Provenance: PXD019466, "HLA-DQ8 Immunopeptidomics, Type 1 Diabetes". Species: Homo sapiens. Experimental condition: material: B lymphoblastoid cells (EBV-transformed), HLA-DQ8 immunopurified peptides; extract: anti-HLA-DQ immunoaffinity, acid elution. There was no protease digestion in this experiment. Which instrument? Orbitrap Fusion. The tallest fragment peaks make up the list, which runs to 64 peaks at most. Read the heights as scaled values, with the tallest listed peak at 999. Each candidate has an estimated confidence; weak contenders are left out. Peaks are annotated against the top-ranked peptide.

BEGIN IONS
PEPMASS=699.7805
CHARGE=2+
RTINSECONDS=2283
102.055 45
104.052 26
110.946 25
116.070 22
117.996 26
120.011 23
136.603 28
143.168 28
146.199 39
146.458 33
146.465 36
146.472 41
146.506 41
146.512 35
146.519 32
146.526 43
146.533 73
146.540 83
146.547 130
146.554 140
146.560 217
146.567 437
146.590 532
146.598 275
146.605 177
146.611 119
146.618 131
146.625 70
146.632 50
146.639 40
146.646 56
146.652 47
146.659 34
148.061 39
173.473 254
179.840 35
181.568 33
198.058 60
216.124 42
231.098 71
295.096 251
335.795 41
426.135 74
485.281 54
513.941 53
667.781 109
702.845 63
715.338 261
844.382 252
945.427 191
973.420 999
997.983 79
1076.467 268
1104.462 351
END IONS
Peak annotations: {"y1": 148.061, "y2": 295.096, "y3": 426.135, "b7": 715.338, "b8": 844.382, "b9": 973.420, "b10": 1104.462, "y2-CH4SO": 231.098, "a9": 945.427, "a10": 1076.467, "precursor-CH4SO 2+": 667.781, "imm(E)": 102.055, "imm(M)": 104.052}
Putative IDs:
#1 (ac)-ARGSVSDEEMM(ox)E 90%
PTMs: acetylation on the N-terminus and oxidation on M11; Chemical formula: C53H87N15O25S2; Error: +1.8 ppm; Intensity explained: 44%; Bond coverage: 5 of 11; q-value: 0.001; Organism: Homo sapiens; Observed mass: 1397.546 Da; Stretches of unproven order: A1-D7